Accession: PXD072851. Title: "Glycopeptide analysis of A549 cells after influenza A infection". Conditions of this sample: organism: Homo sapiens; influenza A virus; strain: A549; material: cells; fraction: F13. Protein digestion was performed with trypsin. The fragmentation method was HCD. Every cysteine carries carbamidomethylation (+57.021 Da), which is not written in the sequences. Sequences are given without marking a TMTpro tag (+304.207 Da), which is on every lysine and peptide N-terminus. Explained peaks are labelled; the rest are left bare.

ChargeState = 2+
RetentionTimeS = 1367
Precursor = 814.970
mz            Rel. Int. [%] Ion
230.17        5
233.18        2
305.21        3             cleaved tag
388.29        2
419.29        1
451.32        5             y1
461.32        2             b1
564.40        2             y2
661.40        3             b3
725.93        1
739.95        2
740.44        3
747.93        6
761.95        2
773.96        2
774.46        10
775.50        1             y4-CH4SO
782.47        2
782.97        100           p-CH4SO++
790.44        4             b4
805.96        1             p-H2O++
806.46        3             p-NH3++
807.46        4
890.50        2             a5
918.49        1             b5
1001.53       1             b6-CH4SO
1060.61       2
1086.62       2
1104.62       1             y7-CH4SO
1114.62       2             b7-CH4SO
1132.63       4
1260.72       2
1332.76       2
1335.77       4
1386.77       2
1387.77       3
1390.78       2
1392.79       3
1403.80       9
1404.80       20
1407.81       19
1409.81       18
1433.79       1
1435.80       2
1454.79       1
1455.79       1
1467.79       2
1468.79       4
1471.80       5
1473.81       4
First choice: RAEEQM(ox)LK 90%
Molecular formula: C57[13C]14H123N15[15N]4O21S | Calculated monoisotopic mass: 1627.9213 Da | Bond coverage: 6 of 7 | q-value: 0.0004 | Protein's organism: Homo sapiens | Order taken from the database: A2-E3